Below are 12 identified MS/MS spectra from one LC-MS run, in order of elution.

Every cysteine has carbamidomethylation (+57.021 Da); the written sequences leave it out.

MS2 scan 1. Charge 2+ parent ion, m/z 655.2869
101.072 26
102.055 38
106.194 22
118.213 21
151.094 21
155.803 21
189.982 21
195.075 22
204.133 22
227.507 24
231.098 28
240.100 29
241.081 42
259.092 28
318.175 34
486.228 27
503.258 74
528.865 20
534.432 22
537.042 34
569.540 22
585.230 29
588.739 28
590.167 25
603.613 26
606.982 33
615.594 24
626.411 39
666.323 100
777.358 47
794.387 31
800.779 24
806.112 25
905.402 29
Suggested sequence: EEEQQYGQNGK
Match confidence: 0.99
Could also be: n/a
Monoisotopic mass: 1308.5582 Da | Precursor mass error: +0.8 ppm | Bond coverage: 6 of 10 | Precursor neutral mass: 1308.559 Da
What each peak is:
  666.323 y6
  503.258 y5
  777.358 y7-NH3
  241.081 b2-H2O
  102.055 a1
  318.175 y3
  794.387 y7
  905.402 y8-NH3
  231.098 a2
  259.092 b2
  486.228 y5-NH3
  101.072 imm Q
  204.133 y2

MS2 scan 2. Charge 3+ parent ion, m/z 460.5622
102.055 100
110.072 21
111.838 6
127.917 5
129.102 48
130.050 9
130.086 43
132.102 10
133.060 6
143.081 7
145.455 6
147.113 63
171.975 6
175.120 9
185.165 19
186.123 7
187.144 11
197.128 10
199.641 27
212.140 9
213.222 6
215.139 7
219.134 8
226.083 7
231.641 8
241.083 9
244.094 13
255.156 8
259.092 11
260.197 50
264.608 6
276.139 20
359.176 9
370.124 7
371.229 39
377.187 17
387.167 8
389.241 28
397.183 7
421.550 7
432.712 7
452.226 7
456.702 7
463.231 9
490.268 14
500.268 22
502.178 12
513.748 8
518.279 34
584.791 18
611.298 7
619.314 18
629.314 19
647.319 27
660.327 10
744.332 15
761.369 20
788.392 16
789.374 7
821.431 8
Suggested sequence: M[Oxidation]KTLENEEEIK
Match confidence: 0.99
Could also be: n/a
Monoisotopic mass: 1378.6650 Da | Precursor mass error: -0.2 ppm | Bond coverage: 9 of 10 | Precursor neutral mass: 1378.665 Da
What each peak is:
  102.055 imm E
  147.113 y1
  260.197 y2
  129.102 y1-H2O
  130.086 y1-NH3
  371.229 y3-H2O
  518.279 y4
  389.241 y3
  647.319 y5
  500.268 y4-H2O
  761.369 y6
  276.139 b2
  629.314 y5-H2O
  619.314 b5
  377.187 b3
  744.332 y6-NH3
  490.268 b4
  244.094 internal-EN
  502.178 internal-ENEE
  259.092 internal-EE
  187.144 internal-TL-CO
  197.128 internal-TL-H2O
  359.176 b3-H2O
  212.140 b2-CH4SO
  241.083 internal-EE-H2O
  226.083 internal-EN-H2O
  215.139 internal-TL

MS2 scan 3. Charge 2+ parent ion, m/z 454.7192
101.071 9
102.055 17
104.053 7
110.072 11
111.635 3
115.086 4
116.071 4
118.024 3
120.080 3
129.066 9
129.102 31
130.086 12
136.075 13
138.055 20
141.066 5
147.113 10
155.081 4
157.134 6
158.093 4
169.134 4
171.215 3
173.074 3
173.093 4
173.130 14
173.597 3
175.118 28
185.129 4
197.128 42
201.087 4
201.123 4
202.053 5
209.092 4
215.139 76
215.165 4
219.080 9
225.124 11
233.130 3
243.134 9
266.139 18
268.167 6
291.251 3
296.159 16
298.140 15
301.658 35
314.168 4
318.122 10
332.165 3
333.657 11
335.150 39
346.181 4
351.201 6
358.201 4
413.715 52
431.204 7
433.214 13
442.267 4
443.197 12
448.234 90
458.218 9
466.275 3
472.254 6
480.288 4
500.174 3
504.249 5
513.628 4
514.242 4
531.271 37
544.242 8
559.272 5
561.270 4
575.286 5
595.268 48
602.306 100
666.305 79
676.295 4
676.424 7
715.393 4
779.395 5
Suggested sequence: ELAM[Oxidation]LCR
Match confidence: 0.99
Could also be: n/a
Monoisotopic mass: 907.4256 Da | Precursor mass error: -1.9 ppm | Bond coverage: 6 of 6 | Precursor neutral mass: 907.424 Da
What each peak is:
  602.306 y5-CH4SO
  448.234 y3
  666.305 y5
  215.139 a2
  595.268 y4
  335.150 y2
  531.271 y4-CH4SO
  301.658 y5-CH4SO^2
  175.118 y1
  266.139 y4-CH4SO^2
  102.055 a1
  296.159 b3-H2O
  298.140 y4^2
  443.197 b4-H2O
  225.124 b2-H2O
  333.657 y5^2
  318.122 y2-NH3
  219.080 internal-AM[Oxidation]
  243.134 b2
  104.053 imm M
  431.204 y3-NH3
  157.134 internal-LA-CO
  779.395 y6
  158.093 y1-NH3
  314.168 b3
  715.393 y6-CH4SO
  185.129 internal-LA
  332.165 internal-LAM[Oxidation]
Apparently also in the isolation window: LKAELMDQSGNR [z=3] - y3 346.181, y4 433.214, b4 442.267, y5 561.270

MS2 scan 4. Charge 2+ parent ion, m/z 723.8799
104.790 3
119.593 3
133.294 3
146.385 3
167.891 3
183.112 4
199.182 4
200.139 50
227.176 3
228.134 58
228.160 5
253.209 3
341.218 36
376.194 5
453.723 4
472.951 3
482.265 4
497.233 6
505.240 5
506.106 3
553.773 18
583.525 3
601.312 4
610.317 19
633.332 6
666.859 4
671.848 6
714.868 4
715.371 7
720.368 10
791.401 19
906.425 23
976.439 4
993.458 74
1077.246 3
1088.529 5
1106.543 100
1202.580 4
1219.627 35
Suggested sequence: NLILSDASKENSR
Match confidence: 0.99
Could also be: n/a
Monoisotopic mass: 1445.7474 Da | Precursor mass error: -1.5 ppm | Bond coverage: 10 of 12 | Precursor neutral mass: 1445.745 Da
What each peak is:
  1106.543 y10
  993.458 y9
  228.134 b2
  200.139 a2
  341.218 b3
  1219.627 y11
  906.425 y8
  610.317 y11^2
  791.401 y7
  553.773 y10^2
  720.368 y6
  715.371 precursor-NH3^2
  497.233 y9^2
  633.332 y5
  1088.529 y10-H2O
  505.240 y4
  376.194 y3
  976.439 y9-NH3
  199.182 internal-LI-CO
  666.859 y12^2
  601.312 y11-H2O^2
  714.868 precursor-H2O^2
  227.176 internal-LI

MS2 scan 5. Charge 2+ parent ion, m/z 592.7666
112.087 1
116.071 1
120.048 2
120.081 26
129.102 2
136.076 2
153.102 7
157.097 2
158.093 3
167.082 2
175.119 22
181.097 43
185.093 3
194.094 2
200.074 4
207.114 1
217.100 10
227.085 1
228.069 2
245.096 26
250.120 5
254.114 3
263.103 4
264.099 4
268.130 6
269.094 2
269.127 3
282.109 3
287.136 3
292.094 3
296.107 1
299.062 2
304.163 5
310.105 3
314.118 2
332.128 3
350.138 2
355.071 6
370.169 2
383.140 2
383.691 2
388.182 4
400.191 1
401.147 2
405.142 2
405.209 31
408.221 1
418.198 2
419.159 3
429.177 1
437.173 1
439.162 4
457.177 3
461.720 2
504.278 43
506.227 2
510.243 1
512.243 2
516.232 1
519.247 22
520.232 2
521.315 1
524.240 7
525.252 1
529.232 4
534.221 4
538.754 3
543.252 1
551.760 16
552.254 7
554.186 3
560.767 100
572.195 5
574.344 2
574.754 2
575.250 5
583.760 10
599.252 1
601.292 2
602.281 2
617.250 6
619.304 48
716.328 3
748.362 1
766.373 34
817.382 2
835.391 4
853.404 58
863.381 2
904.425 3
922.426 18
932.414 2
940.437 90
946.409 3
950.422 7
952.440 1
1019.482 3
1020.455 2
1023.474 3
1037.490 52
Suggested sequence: M[Oxidation]PSSFDVTER
Match confidence: 0.99
Could also be: n/a
Monoisotopic mass: 1183.5179 Da | Precursor mass error: +0.6 ppm | Bond coverage: 9 of 9 | Precursor neutral mass: 1183.519 Da
What each peak is:
  560.767 precursor-CH4SO^2
  940.437 y8
  853.404 y7
  1037.490 y9
  619.304 y5
  504.278 y4
  181.097 b2-CH4SO
  766.373 y6
  405.209 y3
  245.096 b2
  120.081 imm F
  519.247 y9^2
  175.119 y1
  922.426 y8-H2O
  217.100 a2
  583.760 precursor-H2O^2
  268.130 b3-CH4SO
  304.163 y2
  835.391 y7-H2O
  263.103 internal-FD
  388.182 y3-NH3
  534.221 internal-PSSFD
  332.128 b3
  946.409 b9-CH4SO
  185.093 internal-PS
  419.159 b4
  1019.482 y9-H2O
  158.093 y1-NH3
  716.328 b7-CH4SO
  287.136 y2-NH3
  157.097 internal-PS-CO
  383.691 y6^2
  401.147 b4-H2O
  601.292 y5-H2O
  314.118 b3-H2O
  461.720 y8-H2O^2
  1020.455 y9-NH3
  602.281 y5-NH3
  120.048 a1
  418.198 y7-H2O^2
  167.082 internal-PS-H2O
  227.085 b2-H2O
  510.243 y9-H2O^2
  112.087 imm R-NH3
  748.362 y6-H2O

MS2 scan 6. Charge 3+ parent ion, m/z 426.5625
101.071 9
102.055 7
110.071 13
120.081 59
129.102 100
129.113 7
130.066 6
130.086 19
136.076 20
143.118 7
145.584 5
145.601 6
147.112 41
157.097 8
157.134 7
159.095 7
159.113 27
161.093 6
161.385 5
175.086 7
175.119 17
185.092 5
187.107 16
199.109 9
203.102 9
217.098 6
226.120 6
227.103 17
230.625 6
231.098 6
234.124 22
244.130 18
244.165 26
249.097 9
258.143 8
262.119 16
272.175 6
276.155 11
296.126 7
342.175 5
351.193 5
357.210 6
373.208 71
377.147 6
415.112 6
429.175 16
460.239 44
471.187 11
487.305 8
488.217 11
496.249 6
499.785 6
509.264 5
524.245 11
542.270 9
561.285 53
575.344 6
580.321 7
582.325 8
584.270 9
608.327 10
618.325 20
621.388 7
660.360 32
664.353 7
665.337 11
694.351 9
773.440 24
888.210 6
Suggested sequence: NFDKIVTSPEK
Match confidence: 0.99
Could also be: n/a
Monoisotopic mass: 1276.6663 Da | Precursor mass error: -0.5 ppm | Bond coverage: 10 of 10 | Precursor neutral mass: 1276.666 Da
What each peak is:
  129.102 y1-H2O
  373.208 y3
  120.081 imm F
  561.285 y5
  460.239 y4
  147.112 y1
  660.360 y6
  773.440 y7
  234.124 a2
  618.325 b5
  130.086 y1-NH3
  244.130 internal-DK
  227.103 internal-PE
  187.107 y3^2
  262.119 b2
  276.155 y2
  488.217 b4-NH3
  199.109 internal-PE-CO
  582.325 y10^2
  157.097 internal-SP-CO
  258.143 y2-H2O
  102.055 imm E
  499.785 y9-H2O^2
  357.210 internal-DKI
  377.147 b3
  230.625 y4^2
  130.066 y2-NH3^2
  185.092 internal-SP

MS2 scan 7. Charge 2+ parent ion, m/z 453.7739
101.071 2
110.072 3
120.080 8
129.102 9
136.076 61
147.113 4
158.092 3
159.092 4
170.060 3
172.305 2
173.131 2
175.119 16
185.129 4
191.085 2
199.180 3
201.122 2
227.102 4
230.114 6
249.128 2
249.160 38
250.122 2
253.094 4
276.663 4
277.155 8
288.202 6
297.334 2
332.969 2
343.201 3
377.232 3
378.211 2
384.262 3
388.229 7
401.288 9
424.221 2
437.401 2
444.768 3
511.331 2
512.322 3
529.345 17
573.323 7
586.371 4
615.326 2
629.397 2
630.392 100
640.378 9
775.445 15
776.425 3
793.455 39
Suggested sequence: LYTQLLR
Match confidence: 0.99
Could also be: n/a
Monoisotopic mass: 905.5335 Da | Precursor mass error: -0.2 ppm | Bond coverage: 6 of 6 | Precursor neutral mass: 905.533 Da
What each peak is:
  630.392 y5
  136.076 imm Y
  793.455 y6
  249.160 a2
  529.345 y4
  175.119 y1
  775.445 y6-H2O
  401.288 y3
  277.155 b2
  388.229 y6-H2O^2
  288.202 y2
  230.114 internal-TQ
  384.262 y3-NH3
  776.425 y6-NH3
  158.092 y1-NH3
  444.768 precursor-H2O^2
  512.322 y4-NH3
  101.071 imm Q
  511.331 y4-H2O

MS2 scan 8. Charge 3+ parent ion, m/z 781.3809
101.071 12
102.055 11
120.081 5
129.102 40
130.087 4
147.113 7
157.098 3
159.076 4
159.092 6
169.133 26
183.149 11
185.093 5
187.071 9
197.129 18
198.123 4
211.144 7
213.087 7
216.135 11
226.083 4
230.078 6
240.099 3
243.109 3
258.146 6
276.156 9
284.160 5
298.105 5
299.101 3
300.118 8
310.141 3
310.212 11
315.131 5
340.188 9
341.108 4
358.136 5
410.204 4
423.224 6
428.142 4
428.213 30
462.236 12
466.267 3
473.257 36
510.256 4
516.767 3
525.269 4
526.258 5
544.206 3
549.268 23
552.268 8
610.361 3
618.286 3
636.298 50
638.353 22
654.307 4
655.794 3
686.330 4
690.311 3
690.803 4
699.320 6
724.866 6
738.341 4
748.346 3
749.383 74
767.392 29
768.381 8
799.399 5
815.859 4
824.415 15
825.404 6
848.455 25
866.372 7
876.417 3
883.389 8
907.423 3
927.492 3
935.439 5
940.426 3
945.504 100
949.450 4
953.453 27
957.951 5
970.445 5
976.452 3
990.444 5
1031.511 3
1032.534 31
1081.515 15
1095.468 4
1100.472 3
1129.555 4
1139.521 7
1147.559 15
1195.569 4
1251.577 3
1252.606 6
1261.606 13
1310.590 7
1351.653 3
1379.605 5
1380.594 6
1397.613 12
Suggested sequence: KSPDPIEGEQNDSPVLSSWEK
Match confidence: 0.90
Could also be: n/a
Monoisotopic mass: 2341.1074 Da | Precursor mass error: +5.8 ppm | Bond coverage: 19 of 20 | Precursor neutral mass: 2341.121 Da
What each peak is:
  945.504 y8
  749.383 y6
  636.298 y5
  129.102 y1-H2O
  473.257 y8^2
  1032.534 y9
  428.213 b4
  767.392 b7
  953.453 b9
  169.133 internal-PV-CO
  848.455 y7
  549.268 y4
  638.353 b6
  197.129 internal-PV
  824.415 b8
  1081.515 b10
  1147.559 y10
  1261.606 y11
  462.236 y3
  101.071 imm Q
  1397.613 b13
  216.135 b2
  183.149 internal-PI-CO
  102.055 imm E
  310.212 internal-PVL
  187.071 internal-EG
  340.188 internal-PIE
  276.156 y2
  552.268 internal-PDPIE
  300.118 internal-SPD
  147.113 y1
  211.144 internal-PI
  1310.590 b12
  213.087 internal-PD
  159.092 imm W
  230.078 internal-ND
  423.224 internal-PDPI
  258.146 y2-H2O
  699.320 b13^2
  1380.594 b13-NH3
  358.136 internal-QND
  1379.605 b13-H2O
  185.093 internal-SP
  284.160 internal-SPV
  957.951 y17^2
  935.439 b9-H2O
  315.131 internal-GEQ
  525.269 b5
  1129.555 y10-H2O
  159.076 internal-EG-CO
  410.204 b4-H2O
  1195.569 b11
  686.330 y12-H2O^2
  198.123 b2-H2O
  130.087 y1-NH3
  690.803 b13-NH3^2
  949.450 y17-NH3^2
  654.307 internal-PIEGEQ
  618.286 y5-H2O
  310.141 y5-NH3^2
  927.492 y8-H2O
  610.361 a6
  157.098 b3^2
  655.794 b12^2
  690.311 b13-H2O^2
  516.767 y9^2
  243.109 internal-QN

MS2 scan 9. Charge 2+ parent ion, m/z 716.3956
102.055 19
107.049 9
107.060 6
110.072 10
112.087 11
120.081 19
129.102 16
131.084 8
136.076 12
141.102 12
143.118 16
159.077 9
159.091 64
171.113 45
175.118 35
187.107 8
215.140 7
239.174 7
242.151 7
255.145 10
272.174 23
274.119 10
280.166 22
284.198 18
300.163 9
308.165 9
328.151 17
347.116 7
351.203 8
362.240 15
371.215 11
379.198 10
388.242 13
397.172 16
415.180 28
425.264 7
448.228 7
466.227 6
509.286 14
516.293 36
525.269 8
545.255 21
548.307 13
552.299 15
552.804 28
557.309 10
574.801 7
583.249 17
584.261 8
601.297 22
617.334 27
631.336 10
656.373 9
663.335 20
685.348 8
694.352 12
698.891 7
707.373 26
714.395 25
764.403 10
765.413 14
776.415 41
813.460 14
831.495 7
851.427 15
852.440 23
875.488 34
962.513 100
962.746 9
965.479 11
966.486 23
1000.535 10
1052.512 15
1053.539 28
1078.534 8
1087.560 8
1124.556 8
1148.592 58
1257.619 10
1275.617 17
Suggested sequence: VALWSVLDADKSK
Match confidence: 0.99
Could also be: n/a
Monoisotopic mass: 1430.7769 Da | Precursor mass error: -0.2 ppm | Bond coverage: 8 of 12 | Precursor neutral mass: 1430.777 Da
What each peak is:
  962.513 y9
  159.091 imm W
  1148.592 y10
  171.113 b2
  776.415 y7
  875.488 y8
  415.180 internal-LDAD
  663.335 y6
  284.198 b3
  143.118 a2
  129.102 y1-H2O
  362.240 y3
  548.307 y5
  557.309 b5
  631.336 y11^2
  656.373 b6
  574.801 y10^2

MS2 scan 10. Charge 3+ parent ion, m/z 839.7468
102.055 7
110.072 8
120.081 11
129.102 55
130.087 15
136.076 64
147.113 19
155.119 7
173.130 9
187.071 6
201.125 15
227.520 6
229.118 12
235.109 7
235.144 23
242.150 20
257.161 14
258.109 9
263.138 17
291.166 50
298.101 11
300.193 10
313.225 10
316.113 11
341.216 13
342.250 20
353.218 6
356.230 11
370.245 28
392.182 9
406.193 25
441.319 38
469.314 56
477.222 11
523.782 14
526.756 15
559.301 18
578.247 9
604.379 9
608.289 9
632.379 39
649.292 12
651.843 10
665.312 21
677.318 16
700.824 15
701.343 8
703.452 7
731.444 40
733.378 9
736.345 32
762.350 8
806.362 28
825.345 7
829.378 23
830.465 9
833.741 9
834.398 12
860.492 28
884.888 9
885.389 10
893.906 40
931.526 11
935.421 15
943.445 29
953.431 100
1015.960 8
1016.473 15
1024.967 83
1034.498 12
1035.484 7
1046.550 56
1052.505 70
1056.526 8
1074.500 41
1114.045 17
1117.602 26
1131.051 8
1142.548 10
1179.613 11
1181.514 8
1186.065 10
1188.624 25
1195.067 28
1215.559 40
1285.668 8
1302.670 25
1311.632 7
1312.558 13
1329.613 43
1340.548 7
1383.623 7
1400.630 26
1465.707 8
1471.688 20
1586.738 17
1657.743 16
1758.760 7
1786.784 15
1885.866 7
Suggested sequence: KGALVYVEADAANYVFERDDGSK
Match confidence: 0.99
Could also be: n/a
Monoisotopic mass: 2516.2183 Da | Precursor mass error: +0.1 ppm | Bond coverage: 20 of 22 | Precursor neutral mass: 2516.219 Da
What each peak is:
  953.431 y8
  1024.967 y18^2
  1052.505 y9
  136.076 imm Y
  469.314 b5
  1046.550 b10
  129.102 y1-H2O
  291.166 y3
  1329.613 y11
  1074.500 y19^2
  893.906 y16^2
  731.444 b7
  1215.559 y10
  632.379 b6
  441.319 a5
  736.345 y13^2
  943.445 y17^2
  860.492 b8
  370.245 b4
  806.362 y7
  1195.067 y22^2
  1117.602 b11
  1400.630 y12
  406.193 y4
  1302.670 b13
  1188.624 b12
  235.144 internal-VY-CO
  829.378 y15^2
  665.312 y11^2
  242.150 internal-GAL
  342.250 a4
  1471.688 y13
  147.113 y1
  559.301 b11^2
  1114.045 b20^2
  1586.738 y14
  263.138 internal-VY
  677.318 y6
  1657.743 y15
  1786.784 y16
  130.087 y1-NH3
  201.125 internal-VE-CO
  526.756 y9^2
  935.421 y8-H2O
  700.824 y12^2
  523.782 b10^2
  257.161 b3
  341.216 internal-GALV
  1312.558 y11-NH3
  1034.498 y9-H2O
  229.118 internal-VE
  477.222 y8^2
  931.526 b9
  316.113 internal-EAD
  120.081 b3-H2O^2
  1186.065 b22^2
  1142.548 b21^2
  885.389 y16-NH3^2
  651.843 b13^2
  392.182 internal-YVE
  833.741 precursor-H2O^3
  604.379 a6
  608.289 y10^2
  733.378 b14^2
  258.109 internal-ADA
  884.888 y16-H2O^2
  1131.051 y20^2
  1015.960 y18-H2O^2
  1056.526 b19^2
  703.452 a7
  1383.623 y12-NH3
  1885.866 y17
  1035.484 y9-NH3
  102.055 imm E
  187.071 internal-AD
  353.218 b4-NH3

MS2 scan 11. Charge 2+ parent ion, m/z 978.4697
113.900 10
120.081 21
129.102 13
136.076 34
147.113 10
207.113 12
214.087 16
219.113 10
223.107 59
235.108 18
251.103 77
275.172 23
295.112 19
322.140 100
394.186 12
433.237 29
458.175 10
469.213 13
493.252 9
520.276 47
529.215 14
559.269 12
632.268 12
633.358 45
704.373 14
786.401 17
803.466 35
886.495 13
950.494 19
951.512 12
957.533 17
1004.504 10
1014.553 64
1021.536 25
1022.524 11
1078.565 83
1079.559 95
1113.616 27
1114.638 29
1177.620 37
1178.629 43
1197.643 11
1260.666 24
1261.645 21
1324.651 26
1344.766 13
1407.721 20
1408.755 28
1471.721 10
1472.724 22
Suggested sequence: SYAYFM[Oxidation]VGAM[Oxidation]GLLSSAGAK
Match confidence: 0.99
Could also be: n/a
Monoisotopic mass: 1954.9169 Da | Precursor mass error: +4.1 ppm | Bond coverage: 14 of 18 | Precursor neutral mass: 1954.925 Da
What each peak is:
  322.140 b3
  1079.559 y12+i
  1078.565 y12
  251.103 b2
  1014.553 y12-CH4SO
  223.107 a2
  520.276 y6
  633.358 y7
  1178.629 y13+i
  1177.620 y13
  803.466 y9
  136.076 imm Y
  433.237 y5
  1324.651 y14
  1021.536 y11
  1260.666 y14-CH4SO
  275.172 y3
  120.081 imm F
  295.112 internal-FM[Oxidation]
  950.494 y10
  235.108 internal-YA
  957.533 y11-CH4SO
  529.215 internal-AYFM[Oxidation]
  886.495 y10-CH4SO
  129.102 y1-H2O
  632.268 b5
  207.113 internal-YA-CO
  1471.721 y15
  458.175 internal-YFM[Oxidation]
  147.113 y1
  1004.504 y11-NH3

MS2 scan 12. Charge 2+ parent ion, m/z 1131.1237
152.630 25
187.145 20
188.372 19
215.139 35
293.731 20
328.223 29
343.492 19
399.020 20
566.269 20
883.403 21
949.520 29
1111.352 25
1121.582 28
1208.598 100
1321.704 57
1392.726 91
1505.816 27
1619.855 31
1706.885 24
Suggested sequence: TLLINSNLAISGDGFTWLVAR
Match confidence: 0.90
Could also be: n/a
Monoisotopic mass: 2260.2216 Da | Precursor mass error: +5.0 ppm | Bond coverage: 10 of 20 | Precursor neutral mass: 2260.233 Da
What each peak is:
  1208.598 y11
  1392.726 y13
  1321.704 y12
  215.139 b2
  1619.855 y15
  328.223 b3
  949.520 y8
  1121.582 y10
  1505.816 y14
  1706.885 y16
  187.145 a2

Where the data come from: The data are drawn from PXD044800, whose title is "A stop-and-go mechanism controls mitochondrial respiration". The sample derives from Saccharomyces cerevisiae. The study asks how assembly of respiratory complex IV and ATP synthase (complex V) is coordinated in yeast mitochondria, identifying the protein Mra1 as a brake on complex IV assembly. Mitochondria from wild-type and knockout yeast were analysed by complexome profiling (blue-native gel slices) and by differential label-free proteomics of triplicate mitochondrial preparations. The sample: material: mitochondria. Proteins were cut into peptides with trypsin. For these measurements the instrument was Orbitrap Exploris 480.